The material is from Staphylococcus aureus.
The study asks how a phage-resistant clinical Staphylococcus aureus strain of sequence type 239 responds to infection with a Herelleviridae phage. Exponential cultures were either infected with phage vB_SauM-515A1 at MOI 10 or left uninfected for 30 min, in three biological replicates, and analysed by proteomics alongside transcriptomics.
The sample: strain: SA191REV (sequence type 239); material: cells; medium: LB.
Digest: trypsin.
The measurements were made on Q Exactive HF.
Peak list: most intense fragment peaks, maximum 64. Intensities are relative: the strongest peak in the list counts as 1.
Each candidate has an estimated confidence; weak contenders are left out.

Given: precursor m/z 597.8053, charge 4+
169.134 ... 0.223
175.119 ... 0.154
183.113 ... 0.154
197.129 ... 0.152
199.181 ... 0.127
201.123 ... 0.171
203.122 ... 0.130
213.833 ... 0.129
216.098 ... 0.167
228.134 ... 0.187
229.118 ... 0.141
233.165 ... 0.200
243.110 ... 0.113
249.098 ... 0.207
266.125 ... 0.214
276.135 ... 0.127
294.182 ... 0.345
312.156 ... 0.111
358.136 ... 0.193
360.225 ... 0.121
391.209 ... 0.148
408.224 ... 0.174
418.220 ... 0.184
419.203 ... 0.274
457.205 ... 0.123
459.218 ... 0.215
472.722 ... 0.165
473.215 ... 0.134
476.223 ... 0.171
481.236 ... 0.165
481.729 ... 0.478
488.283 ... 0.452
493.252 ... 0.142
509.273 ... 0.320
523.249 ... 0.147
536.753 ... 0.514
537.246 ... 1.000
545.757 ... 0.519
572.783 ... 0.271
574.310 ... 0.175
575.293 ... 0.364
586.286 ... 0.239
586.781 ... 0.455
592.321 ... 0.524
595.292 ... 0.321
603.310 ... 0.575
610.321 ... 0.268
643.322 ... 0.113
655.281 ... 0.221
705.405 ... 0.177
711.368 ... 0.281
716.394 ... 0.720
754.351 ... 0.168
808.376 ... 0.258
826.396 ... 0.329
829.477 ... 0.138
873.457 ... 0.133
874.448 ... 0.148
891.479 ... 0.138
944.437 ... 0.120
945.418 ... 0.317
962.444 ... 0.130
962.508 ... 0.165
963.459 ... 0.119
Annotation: 294.182 is y2 +FK; 408.224 is y3 +N; 509.273 is y4 +T; 610.321 is y5 +T; 711.368 is y6 +T; 826.396 is y7 +D; 962.444 is b8; 481.729 is b8++; 545.757 is b9++ +Q; 595.292 is b10++ +V; 418.220 is b4-H2O; 419.203 is b4-NH3; 944.437 is b8-H2O; 945.418 is b8-NH3; 472.722 is b8-H2O++; 473.215 is b8-NH3++; 536.753 is b9-H2O++; 537.246 is b9-NH3++; 586.286 is b10-H2O++; 586.781 is b10-NH3++; 643.322 is b11-NH3++; 201.123 is int. LD-CO; 216.098 is int. TN; 228.134 is int. QV; 229.118 is int. LD; 266.125 is int. HQ; 655.281 is int. PEYHQ; 754.351 is int. PEYHQV
Putative peptide: QGIHPEYHQVIFLDTTTNFK (90%)
Mods: none; Formula: C110H162N28O32; Theoretical neutral mass: 2387.1910 Da; Error: +0.5 ppm; Matched intensity: 51%; Bonds covered: 9 of 19; Source protein: Large ribosomal subunit protein bL31B (rpmE2, P66195); Position in protein: 3-22; Taxon: Staphylococcus aureus; Observed mass: 2387.192 Da; Order taken from the database: Q1-H8, I11-L13, F19-K20